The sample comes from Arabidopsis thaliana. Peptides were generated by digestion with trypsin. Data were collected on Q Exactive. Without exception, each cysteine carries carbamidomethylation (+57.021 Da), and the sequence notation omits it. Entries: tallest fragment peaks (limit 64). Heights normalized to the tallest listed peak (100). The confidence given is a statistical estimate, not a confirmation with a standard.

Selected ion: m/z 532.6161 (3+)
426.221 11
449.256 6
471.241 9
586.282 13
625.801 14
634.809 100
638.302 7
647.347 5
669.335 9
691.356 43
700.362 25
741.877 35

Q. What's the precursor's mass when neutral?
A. Using (m/z − 1.00728) × 3, the mass is 1594.826 Da.

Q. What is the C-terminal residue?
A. Arginine (R).

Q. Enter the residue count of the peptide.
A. 13 residues.

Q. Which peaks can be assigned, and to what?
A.
  634.81 y10++
  691.36 y11++
  741.88 y12++
  625.80 y10-H2O++
  586.28 y9++
  426.22 y3+
  471.24 y7++
  638.30 y5+

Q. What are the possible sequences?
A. {"ITIPTEFRPDNHR": 0.99}

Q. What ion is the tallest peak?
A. At m/z 634.809: y10++, corresponding to the last 10 residues (PTEFRPDNHR), charge 2+.

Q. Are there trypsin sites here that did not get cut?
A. There are none.

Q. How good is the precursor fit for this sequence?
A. m/z (calc) = 532.6145; error = +3.1 ppm.